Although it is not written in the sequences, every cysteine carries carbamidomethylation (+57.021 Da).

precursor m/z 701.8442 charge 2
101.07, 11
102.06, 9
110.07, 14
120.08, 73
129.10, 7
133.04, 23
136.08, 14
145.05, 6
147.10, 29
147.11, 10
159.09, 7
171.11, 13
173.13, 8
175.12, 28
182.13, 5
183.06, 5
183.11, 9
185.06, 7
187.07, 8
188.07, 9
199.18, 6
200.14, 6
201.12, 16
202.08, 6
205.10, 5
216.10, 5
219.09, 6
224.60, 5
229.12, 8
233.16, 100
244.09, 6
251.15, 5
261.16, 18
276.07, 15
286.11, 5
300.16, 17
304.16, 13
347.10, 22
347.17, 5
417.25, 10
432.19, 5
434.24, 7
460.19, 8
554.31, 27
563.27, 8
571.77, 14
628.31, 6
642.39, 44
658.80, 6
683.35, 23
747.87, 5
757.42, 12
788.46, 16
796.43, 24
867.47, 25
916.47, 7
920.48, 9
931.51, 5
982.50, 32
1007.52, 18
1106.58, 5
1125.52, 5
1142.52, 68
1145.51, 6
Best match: FICDALEHIER (confident)
PTMs: only the fixed ones
Calculated monoisotopic mass: 1401.6711 Da
Matched intensity: 62%
Peptide ends: one end was not made by the enzyme
Order not fixed by the main ion series: none
Peak labels: imm(E) at 102.06, imm(H) at 110.07, imm(F) at 120.08, imm(C(cam)) at 133.04, y1 at 175.12, internal DA at 187.07, a2 at 233.16, internal HI at 251.15, b2 at 261.16, internal CD at 276.07, internal DAL at 300.16, y2 at 304.16, internal CDA at 347.10, y3 at 417.25, y7++ at 434.24, internal ICDA at 460.19, y4 at 554.31, y9++ at 571.77, y10++ at 628.31, y5 at 683.35, y6 at 796.43, y7 at 867.47, y8 at 982.50, y9-NH3 at 1125.52, y9 at 1142.52

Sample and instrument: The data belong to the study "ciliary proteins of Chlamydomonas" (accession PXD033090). The analysed material came from Chlamydomonas reinhardtii. Enzyme: trypsin. Spectra were acquired by HCD fragmentation; the instrument was Q Exactive HF.